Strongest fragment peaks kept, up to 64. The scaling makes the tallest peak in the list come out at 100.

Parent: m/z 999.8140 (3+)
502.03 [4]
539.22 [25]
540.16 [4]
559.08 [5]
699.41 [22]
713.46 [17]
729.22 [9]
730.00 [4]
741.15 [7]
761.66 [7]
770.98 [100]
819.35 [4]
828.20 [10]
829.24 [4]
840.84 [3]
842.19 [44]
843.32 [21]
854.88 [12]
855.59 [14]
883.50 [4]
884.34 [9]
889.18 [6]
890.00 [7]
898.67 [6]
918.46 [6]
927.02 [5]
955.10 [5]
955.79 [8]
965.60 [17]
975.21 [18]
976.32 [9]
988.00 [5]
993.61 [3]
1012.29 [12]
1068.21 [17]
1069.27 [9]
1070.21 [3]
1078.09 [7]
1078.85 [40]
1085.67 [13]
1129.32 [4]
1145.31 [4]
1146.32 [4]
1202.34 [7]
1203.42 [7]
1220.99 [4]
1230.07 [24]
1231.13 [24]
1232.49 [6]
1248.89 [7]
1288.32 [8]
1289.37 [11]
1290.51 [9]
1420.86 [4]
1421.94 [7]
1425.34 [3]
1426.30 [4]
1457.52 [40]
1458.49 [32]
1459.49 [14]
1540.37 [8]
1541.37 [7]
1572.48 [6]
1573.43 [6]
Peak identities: 502.03 b4; 539.22 y2; 540.16 y2 iso1; 559.08 b5; 729.22 y12++; 741.15 y4; 770.98 b14++; 819.35 b15++; 828.20 y5; 829.24 y5 iso1; 842.19 b8; 843.32 b8 iso1; 854.88 b16++; 855.59 y14++; 884.34 y15++; 965.60 y16++; 975.21 y6; 976.32 y6 iso1; 1012.29 b20++; 1068.21 b10; 1069.27 b10 iso1; 1078.85 y18++; 1085.67 b21++; 1145.31 y8; 1202.34 y9; 1203.42 a11; 1230.07 b24++; 1288.32 b12; 1289.37 y10; 1290.51 y10 iso1; 1425.34 b13; 1457.52 y12; 1458.49 y12 iso1; 1540.37 b14; 1541.37 b14 iso1; 1572.48 y13; 1573.43 y13 iso1
Interpretation: [TMT6plex]-GGSAGPGEPEYGHDPASGGIFSSDYK[TMT6plex]
Match confidence: confident
Modifications: a TMT 6/10/11-plex tag on the N-terminus and a TMT 6/10/11-plex tag on K26 | Molecular formula: C126[13C]8H195N31[15N]2O45 | Monoisotopic mass: 2996.4194 Da | Explained intensity: 75% | Cleavages seen: 16 of 25 | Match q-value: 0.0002 | Protein: AP-3 complex subunit beta-2 (Ap3b2, Q9JME5) | Residues: 12-37 | Species: Mus musculus | Order not fixed by the main ion series: G1-A4, P6-E8, P9-E10, G19-I20, S23-D24, Y25-K26

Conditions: The sample was obtained from Mus musculus. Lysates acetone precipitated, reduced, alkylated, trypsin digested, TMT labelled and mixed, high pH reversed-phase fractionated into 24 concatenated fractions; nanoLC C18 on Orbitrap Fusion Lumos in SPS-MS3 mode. Digestion protease: trypsin. For these spectra the fragmentation method was CID. Expect fragment mass errors of up to 0.5 m/z.